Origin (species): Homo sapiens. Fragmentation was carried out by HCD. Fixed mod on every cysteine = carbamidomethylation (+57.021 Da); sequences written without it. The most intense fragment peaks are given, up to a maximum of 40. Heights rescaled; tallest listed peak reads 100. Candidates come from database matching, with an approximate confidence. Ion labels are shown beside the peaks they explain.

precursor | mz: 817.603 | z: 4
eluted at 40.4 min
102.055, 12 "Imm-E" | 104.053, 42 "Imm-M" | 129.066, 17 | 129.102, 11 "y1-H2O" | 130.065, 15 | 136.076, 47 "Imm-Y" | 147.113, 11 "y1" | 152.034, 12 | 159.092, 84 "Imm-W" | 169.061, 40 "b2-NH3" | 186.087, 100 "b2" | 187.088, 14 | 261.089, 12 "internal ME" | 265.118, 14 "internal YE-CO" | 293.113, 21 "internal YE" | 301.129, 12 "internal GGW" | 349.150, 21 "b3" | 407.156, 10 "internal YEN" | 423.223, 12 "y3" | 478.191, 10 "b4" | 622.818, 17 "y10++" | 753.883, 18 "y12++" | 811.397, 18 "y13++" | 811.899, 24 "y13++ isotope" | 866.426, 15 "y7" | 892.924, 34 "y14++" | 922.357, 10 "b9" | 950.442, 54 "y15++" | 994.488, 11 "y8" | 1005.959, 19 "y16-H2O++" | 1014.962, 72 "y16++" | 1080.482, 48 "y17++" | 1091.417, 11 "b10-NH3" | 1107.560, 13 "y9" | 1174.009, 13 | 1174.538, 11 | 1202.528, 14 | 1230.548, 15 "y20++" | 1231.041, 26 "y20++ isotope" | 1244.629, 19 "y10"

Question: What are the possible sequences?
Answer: GQYENSEGGWMEDYDYVHLQGKEEFEK
Assignment confidence: 99%
Close rivals: n/a